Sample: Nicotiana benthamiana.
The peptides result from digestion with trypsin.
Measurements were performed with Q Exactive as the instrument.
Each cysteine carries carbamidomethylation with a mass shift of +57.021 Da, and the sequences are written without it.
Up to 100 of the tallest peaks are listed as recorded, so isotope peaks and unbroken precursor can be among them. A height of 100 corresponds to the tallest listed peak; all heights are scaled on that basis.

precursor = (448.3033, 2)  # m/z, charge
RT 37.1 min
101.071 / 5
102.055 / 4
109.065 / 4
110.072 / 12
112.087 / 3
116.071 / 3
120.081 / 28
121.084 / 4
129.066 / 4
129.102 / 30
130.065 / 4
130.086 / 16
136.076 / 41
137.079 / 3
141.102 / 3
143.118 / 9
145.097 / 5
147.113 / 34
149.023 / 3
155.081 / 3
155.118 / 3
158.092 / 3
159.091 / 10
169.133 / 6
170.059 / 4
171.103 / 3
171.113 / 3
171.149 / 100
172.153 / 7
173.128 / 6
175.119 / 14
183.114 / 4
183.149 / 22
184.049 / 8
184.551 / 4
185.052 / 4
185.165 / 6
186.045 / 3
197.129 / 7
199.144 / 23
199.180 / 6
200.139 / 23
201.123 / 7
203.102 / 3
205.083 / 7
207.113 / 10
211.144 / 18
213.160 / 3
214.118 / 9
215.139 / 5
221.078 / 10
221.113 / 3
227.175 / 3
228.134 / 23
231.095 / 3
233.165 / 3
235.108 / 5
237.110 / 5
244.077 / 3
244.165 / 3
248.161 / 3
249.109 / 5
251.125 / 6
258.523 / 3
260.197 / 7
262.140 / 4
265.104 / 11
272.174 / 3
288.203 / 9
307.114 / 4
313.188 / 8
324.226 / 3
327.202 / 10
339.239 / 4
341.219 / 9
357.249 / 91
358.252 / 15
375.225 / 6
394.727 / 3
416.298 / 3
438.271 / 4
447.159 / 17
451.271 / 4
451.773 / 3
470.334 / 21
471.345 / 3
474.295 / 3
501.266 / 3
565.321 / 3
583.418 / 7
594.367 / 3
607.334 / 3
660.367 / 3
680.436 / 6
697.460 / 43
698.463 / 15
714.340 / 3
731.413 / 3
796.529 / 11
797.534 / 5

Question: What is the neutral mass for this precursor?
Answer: Taking the proton mass 1.00728 off the m/z and then multiplying by 2 gives 894.592 Da.

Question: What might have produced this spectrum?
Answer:
1. VVNILPIK | very high, 99%

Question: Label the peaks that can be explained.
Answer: {"171.149": "a2", "357.249": "y3", "697.460": "y6", "147.113": "y1", "129.102": "y1-H2O", "199.144": "b2", "470.334": "y4", "130.086": "y1-NH3", "358.252": "y3 M+1", "698.463": "y6 M+1", "796.529": "y7", "327.202": "internal-VNI", "341.219": "internal-NIL", "313.188": "b3", "172.153": "a2 M+1", "583.418": "y5", "260.197": "y2", "680.436": "y6-NH3", "797.534": "y7 M+1", "438.271": "internal-NILP", "339.239": "y3-H2O", "324.226": "internal-ILP"}

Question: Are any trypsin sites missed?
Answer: No.